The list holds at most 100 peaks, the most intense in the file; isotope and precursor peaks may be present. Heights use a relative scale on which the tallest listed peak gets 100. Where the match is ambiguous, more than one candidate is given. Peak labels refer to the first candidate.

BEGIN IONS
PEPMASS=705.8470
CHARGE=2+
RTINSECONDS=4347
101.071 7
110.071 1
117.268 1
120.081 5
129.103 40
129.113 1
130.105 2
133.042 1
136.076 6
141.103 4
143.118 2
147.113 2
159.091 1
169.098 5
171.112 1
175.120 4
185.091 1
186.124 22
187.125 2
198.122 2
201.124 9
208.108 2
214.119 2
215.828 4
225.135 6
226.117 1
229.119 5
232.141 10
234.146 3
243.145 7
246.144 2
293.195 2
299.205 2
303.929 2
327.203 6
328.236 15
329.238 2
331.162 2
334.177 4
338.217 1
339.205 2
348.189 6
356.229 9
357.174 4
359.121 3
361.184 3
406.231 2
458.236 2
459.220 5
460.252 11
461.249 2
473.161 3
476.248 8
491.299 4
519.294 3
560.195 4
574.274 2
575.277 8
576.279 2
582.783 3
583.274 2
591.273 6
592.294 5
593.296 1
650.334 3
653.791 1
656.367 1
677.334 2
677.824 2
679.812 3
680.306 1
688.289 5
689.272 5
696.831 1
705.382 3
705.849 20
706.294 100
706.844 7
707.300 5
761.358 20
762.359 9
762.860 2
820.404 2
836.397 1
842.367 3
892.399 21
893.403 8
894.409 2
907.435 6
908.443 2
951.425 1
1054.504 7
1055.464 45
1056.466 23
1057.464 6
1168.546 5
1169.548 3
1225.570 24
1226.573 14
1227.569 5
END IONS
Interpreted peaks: Imm-R at 129.113, Imm-Y at 136.076, int(GI-28) at 143.118, Imm-W at 159.091, b2-17 at 169.098, int(GI) at 171.112, y1 at 175.120, b2 at 186.124, b2 isotope at 187.125, b3-18 at 225.135, b3-17 at 226.117, y2 at 232.141, b3 at 243.145, a4 at 328.236, a4 isotope at 329.238, int(GIY) at 334.177, b4-18 at 338.217, b4-17 at 339.205, b4 at 356.229, y3 at 361.184, y4 at 460.252, a5 at 491.299, b5 at 519.294, y5 at 575.277, y5 isotope at 576.279, b6 at 650.334, y11(2+) at 677.334, precursor(2+) at 705.849, y6 at 761.358, y6 isotope at 762.359, y7 at 892.399, y7 isotope at 893.403, y7 2nd isotope at 894.409, y8 at 1055.464, y8 isotope at 1056.466, y8 2nd isotope at 1057.464, y9 at 1168.546, y9 isotope at 1169.548, y10 at 1225.570, y10 isotope at 1226.573, y10 2nd isotope at 1227.569
Leading candidate: GKGIYMWDVEGR - 99%
Modifications: none
Elemental formula: C63H95N17O18S
Error: +2.3 ppm
Intensity explained: 51%
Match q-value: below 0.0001
Source protein: Ornithine aminotransferase, mitochondrial (Oat, P29758)
Position in protein: 65-76
Organism: Mus musculus
Precursor neutral mass: 1409.679 Da
Further peaks fit a co-eluting peptide: DLQFSDIGETSAK (2+, m/z 705.84): y1 at 147.113, b2 at 229.119, y4 at 406.231, b5 at 591.273, y6 at 592.294, y7 at 705.382, y8 at 820.404, y9 at 907.435, y10 at 1054.504

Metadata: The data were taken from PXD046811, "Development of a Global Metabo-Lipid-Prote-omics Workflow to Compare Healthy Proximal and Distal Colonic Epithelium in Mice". The material is from Mus musculus. Sample details: genotype: wild type; health: healthy. Protein cleavage by trypsin. Instrument: Q Exactive HF-X; fragmentation: HCD.